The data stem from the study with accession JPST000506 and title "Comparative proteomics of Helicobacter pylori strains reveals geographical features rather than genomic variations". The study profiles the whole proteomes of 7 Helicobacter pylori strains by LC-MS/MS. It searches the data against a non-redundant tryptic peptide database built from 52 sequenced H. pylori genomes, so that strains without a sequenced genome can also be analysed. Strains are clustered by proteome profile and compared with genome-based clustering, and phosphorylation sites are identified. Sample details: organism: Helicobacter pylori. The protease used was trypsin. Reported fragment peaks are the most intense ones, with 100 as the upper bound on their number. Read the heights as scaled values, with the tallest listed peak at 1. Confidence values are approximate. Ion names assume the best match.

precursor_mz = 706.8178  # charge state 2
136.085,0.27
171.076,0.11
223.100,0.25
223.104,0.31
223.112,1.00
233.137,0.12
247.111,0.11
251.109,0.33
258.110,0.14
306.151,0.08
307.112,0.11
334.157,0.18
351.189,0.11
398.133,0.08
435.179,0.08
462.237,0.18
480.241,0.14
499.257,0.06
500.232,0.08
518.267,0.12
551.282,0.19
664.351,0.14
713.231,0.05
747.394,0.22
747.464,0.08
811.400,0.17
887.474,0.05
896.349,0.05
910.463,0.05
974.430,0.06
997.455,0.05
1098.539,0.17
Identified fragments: y3 (351.189), y4 (480.241), y5 (551.282), y6 (664.351), y7 (811.400), y8 (974.430), b2 (251.109), y4-H2O (462.237), y7-CH4SO (747.394), y8-CH4SO (910.463), y10-CH4SO (1098.539), a2 (223.104), int(AEG) (258.110), int(SYM(ox)) (398.133)
Interpretation: SYTSYM(ox)LAEGFK
Assignment confidence: near certain, 99%
Not ruled out: none
Molecular formula: C64H93N13O21S
Monoisotopic mass: 1411.6330 Da
Intensity explained: 44%
Order taken from the database: S1-Y2, T3-S4, G10-K12